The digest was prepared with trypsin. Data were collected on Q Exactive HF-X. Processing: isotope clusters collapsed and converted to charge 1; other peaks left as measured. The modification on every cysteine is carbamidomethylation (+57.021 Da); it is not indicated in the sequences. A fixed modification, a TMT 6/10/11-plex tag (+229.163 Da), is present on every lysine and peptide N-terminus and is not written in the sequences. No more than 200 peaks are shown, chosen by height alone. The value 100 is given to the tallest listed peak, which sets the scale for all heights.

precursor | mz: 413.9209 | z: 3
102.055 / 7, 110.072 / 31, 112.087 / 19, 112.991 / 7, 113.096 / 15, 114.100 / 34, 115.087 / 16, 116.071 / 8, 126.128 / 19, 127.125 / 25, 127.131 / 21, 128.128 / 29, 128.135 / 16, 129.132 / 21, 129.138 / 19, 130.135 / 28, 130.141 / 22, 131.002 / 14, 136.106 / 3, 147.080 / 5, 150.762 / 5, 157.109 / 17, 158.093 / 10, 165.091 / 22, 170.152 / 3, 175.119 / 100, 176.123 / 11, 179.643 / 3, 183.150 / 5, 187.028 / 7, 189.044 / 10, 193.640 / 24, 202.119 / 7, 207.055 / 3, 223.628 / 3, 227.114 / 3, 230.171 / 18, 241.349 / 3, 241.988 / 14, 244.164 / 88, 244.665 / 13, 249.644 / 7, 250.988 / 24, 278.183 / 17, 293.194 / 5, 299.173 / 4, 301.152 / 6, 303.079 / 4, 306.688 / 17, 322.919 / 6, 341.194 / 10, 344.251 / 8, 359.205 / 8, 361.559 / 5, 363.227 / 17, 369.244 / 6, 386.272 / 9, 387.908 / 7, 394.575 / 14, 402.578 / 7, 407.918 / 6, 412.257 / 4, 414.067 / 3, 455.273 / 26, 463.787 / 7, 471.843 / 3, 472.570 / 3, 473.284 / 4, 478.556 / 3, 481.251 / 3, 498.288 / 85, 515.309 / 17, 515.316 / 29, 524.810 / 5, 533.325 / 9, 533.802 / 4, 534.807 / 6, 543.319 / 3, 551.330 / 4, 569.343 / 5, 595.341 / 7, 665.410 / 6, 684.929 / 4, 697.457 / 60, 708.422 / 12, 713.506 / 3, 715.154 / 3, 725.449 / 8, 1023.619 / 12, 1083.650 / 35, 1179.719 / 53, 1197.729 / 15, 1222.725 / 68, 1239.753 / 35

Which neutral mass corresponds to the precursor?
Neutral mass: 1238.741 Da; formula: (m/z − 1.00728) × 3.

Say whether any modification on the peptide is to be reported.
No modifications to list.

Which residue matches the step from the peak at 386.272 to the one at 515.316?
The peaks are 129.044 apart, matching glutamate (E) with residue mass 129.043.

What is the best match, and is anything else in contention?
1) REPLPSRR, 98%

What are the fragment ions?
102.06: E immonium
112.09: R-NH3 immonium
126.13: reporter
127.13: reporter
127.13: reporter
128.13: reporter
128.14: reporter
129.13: reporter
129.14: reporter
130.14: reporter
130.14: reporter
157.11: y1-H2O
158.09: y1-NH3
175.12: y1
176.12: y1 isotope
193.64: b1++
230.17: intact tag
306.69: b3++
341.19: PSR internal
363.23: b4++
386.27: b1
407.92: prec-H2O+++
455.27: b6++
498.29: b2-NH3
515.31: y4
515.32: b2
524.81: b7-NH3++
533.33: b7++
551.33: PLPSR internal
595.34: b3-NH3
697.46: a4
708.42: b4-NH3
725.45: b4
1239.75: prec

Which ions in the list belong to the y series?
y1 and y4.

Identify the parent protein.
RNA-binding motif protein, X chromosome (RBMX, P38159), residues 196 to 203 (other genes whose proteins hold it: 1).